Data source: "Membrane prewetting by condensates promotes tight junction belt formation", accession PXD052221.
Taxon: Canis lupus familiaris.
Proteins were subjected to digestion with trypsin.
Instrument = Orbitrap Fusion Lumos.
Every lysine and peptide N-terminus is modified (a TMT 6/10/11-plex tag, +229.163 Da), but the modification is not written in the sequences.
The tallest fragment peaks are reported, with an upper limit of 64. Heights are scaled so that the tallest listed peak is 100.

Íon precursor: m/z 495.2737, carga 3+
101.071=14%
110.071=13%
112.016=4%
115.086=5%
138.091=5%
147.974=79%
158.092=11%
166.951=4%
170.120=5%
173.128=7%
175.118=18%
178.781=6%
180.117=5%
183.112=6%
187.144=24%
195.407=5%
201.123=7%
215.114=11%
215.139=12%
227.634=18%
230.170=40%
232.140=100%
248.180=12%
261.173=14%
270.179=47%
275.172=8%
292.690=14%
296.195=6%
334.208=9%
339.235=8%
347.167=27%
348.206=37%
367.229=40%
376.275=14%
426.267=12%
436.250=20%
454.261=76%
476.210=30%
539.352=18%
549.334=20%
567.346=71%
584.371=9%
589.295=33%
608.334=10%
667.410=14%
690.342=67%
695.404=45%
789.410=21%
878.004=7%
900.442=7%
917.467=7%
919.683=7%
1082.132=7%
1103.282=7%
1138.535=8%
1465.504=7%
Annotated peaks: y1 +R (175.118); y2 +G (232.140); y3 +D (347.167); y4 +E (476.210); y5 +L (589.295); y6 +T (690.342); y7 +V (789.410); y8 +Q (917.467); b1 +H (367.229); b2 +S (454.261); b2^2 (227.634); b3 +L (567.346); b4 +Q (695.404); b4^2 (348.206); y1-17 (158.092); y2-17 (215.114); y8-17 (900.442); b2-18 (436.250); b3-18 (549.334); b3-18^2 (275.172); a1 (339.235); a2 (426.267); a3 (539.352); a4 (667.410); int(SL-28) (173.128); int(SL-18) (183.112); int(TL-28) (187.144); int(SL) (201.123); int(TL) (215.139); immonium Q (101.071); immonium H (110.071); whole tag (230.170)
Top hit: HSLQVTLEDGR (99%)
PTMs: only the fixed ones
Molecular formula: C60[13C]4H107N18[15N]O21
Share of listed intensity explained: 74%
Bonds covered: 10 of 10
From protein: Laminin subunit alpha-3 (LAMA3, A0A8I3NRE2)
Taxon: Canis lupus
Precursor neutral mass: 1482.799 Da
Order not shown by the fragments: none